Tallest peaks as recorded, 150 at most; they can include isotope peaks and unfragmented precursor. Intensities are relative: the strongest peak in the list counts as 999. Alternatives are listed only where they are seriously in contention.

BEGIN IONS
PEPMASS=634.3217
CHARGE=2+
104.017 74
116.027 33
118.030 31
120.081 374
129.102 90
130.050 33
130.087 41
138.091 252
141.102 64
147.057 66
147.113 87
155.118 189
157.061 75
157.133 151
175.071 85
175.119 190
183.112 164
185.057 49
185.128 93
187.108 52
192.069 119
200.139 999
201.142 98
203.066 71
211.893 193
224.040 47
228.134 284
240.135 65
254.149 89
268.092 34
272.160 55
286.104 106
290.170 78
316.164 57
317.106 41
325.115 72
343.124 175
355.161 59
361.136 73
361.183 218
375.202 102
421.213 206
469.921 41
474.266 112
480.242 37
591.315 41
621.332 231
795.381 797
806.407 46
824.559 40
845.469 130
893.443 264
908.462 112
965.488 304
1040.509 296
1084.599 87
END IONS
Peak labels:
m/z 147.11: y1
m/z 290.17: y2
m/z 421.21: y3
m/z 591.32: y5
m/z 806.41: y7
m/z 893.44: y8
m/z 1040.51: y9
m/z 228.13: b2
m/z 375.20: b3
m/z 129.10: y1-H2O
m/z 130.09: y1-NH3
m/z 272.16: y2-H2O
m/z 200.14: a2
m/z 120.08: F immonium
m/z 201.14: a2 M+1
Best candidate: NLFSSQGIME[Methyl]K (0.90)
Modified residues: methylation on E10; Precursor mass error: +0.8 ppm; Matched intensity: 38%; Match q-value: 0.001; Organism: Bacillus subtilis

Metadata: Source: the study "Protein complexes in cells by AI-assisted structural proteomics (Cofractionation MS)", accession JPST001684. Sample origin: Bacillus subtilis subsp. subtilis str. 168. Experimental condition: strain: 168. Digestion: trypsin. The peptides were measured on Q Exactive.